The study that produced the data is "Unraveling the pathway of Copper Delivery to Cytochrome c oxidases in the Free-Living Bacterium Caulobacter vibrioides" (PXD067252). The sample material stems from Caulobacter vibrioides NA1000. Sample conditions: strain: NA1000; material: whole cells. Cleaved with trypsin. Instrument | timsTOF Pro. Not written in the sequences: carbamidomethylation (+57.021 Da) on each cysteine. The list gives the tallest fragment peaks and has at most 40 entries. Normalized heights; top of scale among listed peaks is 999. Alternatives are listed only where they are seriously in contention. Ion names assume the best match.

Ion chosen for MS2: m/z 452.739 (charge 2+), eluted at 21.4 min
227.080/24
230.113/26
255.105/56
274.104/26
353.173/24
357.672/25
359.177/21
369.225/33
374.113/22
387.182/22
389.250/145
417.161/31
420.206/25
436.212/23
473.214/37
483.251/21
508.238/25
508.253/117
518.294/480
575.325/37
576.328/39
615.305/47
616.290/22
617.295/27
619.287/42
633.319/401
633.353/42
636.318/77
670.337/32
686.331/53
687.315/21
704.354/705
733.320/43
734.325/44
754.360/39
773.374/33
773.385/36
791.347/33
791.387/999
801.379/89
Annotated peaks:
internal-SAD 274.10
b4 387.18
y3 389.25
internal-ADET 417.16
y4 518.29
y5-18 615.31
y5-17 616.29
y5 633.32
y6 704.35
y7-18 773.37
y7 791.39
Candidate sequences:
1) LSADETLR [0.99]
PTMs: none | Molecular formula: C37H65N11O15 | Matched intensity: 72% | Bond coverage: 5 of 7 | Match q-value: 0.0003 | From protein: GT1/WbuB-like N-acetyl-L-fucosamine transferase (CCNA_03998, A0A0H3IZA3) | Position in protein: 382-389 | Neutral mass: 903.463 Da